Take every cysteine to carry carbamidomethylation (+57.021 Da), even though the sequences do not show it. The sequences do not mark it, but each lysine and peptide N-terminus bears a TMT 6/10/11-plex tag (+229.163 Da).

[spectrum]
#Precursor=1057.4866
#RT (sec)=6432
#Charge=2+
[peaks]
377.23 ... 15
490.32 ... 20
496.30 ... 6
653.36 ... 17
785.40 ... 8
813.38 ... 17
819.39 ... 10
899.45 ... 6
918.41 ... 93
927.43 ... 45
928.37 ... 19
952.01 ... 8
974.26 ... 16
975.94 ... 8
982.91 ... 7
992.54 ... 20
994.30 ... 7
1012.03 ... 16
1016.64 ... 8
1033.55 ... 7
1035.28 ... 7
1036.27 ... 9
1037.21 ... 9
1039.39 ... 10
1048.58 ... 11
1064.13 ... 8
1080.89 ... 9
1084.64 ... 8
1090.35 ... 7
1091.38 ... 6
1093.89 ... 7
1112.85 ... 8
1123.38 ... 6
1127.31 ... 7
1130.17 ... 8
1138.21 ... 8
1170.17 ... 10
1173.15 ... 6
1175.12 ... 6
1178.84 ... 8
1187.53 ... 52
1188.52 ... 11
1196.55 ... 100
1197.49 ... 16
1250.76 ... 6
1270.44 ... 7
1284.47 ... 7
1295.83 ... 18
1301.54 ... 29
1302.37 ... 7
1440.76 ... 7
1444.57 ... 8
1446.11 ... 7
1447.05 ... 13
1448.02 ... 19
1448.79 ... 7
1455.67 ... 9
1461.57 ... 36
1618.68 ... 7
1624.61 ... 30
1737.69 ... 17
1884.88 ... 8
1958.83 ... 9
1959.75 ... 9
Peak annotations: 496.30 -> y(4); 819.39 -> y(6); 918.41 -> y(7); 1033.55 -> y(8); 1090.35 -> y(9); 1187.53 -> y(10); 1301.54 -> y(11); 1461.57 -> y(12); 1624.61 -> y(13); 1737.69 -> y(14); 377.23 -> b(1); 490.32 -> b(2); 653.36 -> b(3); 813.38 -> b(4); 927.43 -> b(5); 1196.55 -> b(8); 1455.67 -> b(10); 1618.68 -> b(11); 1284.47 -> y(11)-NH3; 1444.57 -> y(12)-NH3; 785.40 -> a(4); 899.45 -> a(5); 1048.58 -> precursor-H2O++; 928.37 -> b(5) isotope; 1091.38 -> y(9) isotope; 1188.52 -> y(10) isotope; 1197.49 -> b(8) isotope; 1302.37 -> y(11) isotope
Candidates:
1. FLYCNPGDVCYYASR, probability 99%
Mods: only the fixed ones
Formula: C92[13C]4H137N22[15N]O27S2
Calculated mass: 2112.9600 Da
Precursor mass error: -0.7 ppm
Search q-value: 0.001
Protein match: Collagen alpha-2(IV) chain (COL4A2, P08572)
Position in protein: 1546-1560
Specificity: one end was not made by the enzyme
Stretches of unproven order: Y12-R15

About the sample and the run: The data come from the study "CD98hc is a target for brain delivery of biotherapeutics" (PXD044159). In terms of species, the sample is from Homo sapiens. The peptides result from digestion with trypsin. Instrument = Orbitrap Fusion; fragmentation = CID. Fragments were measured at unit resolution, so match them within 0.5 m/z.